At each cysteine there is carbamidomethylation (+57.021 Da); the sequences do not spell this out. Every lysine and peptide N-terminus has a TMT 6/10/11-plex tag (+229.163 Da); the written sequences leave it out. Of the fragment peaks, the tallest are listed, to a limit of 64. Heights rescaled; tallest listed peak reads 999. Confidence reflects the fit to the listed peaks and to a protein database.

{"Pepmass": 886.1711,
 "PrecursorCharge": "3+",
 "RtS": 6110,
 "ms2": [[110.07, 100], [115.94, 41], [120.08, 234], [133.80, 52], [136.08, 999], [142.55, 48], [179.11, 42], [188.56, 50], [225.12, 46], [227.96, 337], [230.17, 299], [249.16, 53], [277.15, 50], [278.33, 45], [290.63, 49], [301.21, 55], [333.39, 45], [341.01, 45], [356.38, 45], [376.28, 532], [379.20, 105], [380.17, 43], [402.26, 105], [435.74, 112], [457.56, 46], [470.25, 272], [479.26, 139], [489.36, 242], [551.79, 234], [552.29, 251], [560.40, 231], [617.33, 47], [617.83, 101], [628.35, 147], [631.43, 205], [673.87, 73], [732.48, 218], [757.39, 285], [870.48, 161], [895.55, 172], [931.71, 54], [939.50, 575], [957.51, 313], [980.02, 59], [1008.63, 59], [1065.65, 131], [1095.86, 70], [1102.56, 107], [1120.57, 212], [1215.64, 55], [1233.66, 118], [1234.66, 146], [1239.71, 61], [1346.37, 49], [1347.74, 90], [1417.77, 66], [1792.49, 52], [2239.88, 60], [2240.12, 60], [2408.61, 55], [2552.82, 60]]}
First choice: ATPEELSYLLASSGLYTAALK
Match confidence: high, 90%
Modifications: only the fixed ones | Elemental formula: C116[13C]8H200N24[15N]2O37 | Monoisotopic mass: 2655.4777 Da | Precursor error: +5.2 ppm | Share of listed intensity explained: 64% | Bonds covered: 17 of 20 | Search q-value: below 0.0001 | From protein: Nuclear pore complex protein Nup160 homolog (Nup160, Q9VKJ3) | Species: Drosophila melanogaster | Measured neutral mass: 2655.491 Da
Assigned peaks:
136.08	immonium Y
230.17	tag ion
249.16	internal-YL-CO
277.15	internal-YL
301.21	b1
376.28	y1
402.26	b2
489.36	y2
560.40	y3
628.35	b4
631.43	y4
732.48	y5
757.39	b5
870.48	b6
895.55	y6
939.50	b7-H2O
957.51	b7
1008.63	y7
1065.65	y8
1102.56	b8-H2O
1120.57	b8
1215.64	b9-H2O
1233.66	b9
1234.66	b9 iso1
1239.71	y10
1417.77	b11

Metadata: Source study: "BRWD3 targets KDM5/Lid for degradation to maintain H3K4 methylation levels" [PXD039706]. Taxonomy: Drosophila melanogaster. The study asks how the Cul4-DDB1 substrate receptor BRWD3 controls H3K4 methylation in Drosophila. Anti-HA immunoprecipitates from embryos expressing BRWD3-HA and from Oregon-R control embryos (three biological replicates each) were TMT-labelled, pooled and analysed together to find BRWD3 interactors. Recorded for this sample: material: embryos; time: 18-24 h after egg laying; extract: anti-HA immunoprecipitation; mixed conditions: BRWD3-HA IP and Oregon-R control IP, 3 replicates each. The protein sample was treated with trypsin for digestion. Spectra from Orbitrap Fusion, fragmentation method HCD.